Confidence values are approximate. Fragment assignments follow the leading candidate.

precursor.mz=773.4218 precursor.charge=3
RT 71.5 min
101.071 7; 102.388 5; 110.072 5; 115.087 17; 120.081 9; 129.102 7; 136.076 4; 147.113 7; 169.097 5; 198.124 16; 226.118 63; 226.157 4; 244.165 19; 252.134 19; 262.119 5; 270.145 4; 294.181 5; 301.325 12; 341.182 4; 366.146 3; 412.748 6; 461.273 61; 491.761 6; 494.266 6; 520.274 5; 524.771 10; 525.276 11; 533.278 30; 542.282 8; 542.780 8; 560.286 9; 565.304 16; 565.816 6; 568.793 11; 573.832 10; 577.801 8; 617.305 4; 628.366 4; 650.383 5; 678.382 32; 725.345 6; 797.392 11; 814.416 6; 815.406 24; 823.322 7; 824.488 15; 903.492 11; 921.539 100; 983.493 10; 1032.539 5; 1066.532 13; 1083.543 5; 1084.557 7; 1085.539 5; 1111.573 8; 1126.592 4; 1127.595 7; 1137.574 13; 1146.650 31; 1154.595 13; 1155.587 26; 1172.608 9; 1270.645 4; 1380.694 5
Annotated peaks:
147.113	y1
244.165	y2
628.366	y6
824.488	y8
412.748	y8²⁺
921.539	y9
461.273	y9²⁺
1146.650	y11
573.832	y11²⁺
226.118	b2
1172.608	b12
129.102	y1-H2O
226.157	y2-H2O
560.286	b5-NH3
617.305	b6-NH3
814.416	b8-H2O
815.406	b8-NH3
983.493	b10-NH3
491.761	b10-H2O²⁺
542.282	b11-H2O²⁺
542.780	b11-NH3²⁺
1154.595	b12-H2O
1155.587	b12-NH3
577.801	b12-H2O²⁺
1380.694	b14-NH3
101.071	a1
198.124	a2
169.097	internal PA
252.134	internal TPA-H2O
270.145	internal TPA
294.181	internal PPV
341.182	internal PATA
110.072	immonium H
Best hit: QPTLHGPTPATAPQPPVAEALPK
Chance of being right: 90%
Mods: none
Elemental formula: C105H168N28O31
Precursor mass error: +0.2 ppm
Share of listed intensity explained: 65%
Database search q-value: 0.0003
Protein match: Protein piccolo (Pclo, Q9QYX7)
Protein positions: 651-673
Residues whose order the peaks leave open: Q1-P2, T3-A12, P13-Q14, P16-V17, A18-L21

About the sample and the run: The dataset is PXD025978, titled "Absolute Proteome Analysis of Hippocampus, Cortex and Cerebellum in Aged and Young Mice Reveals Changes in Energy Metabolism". Species sampled: Mus musculus. The sample: strain: C57BL/10J; extract: SDS lysate, MED FASP LysC and trypsin digest. Digestion enzyme: trypsin. How were the spectra acquired? On Q Exactive HF, using HCD.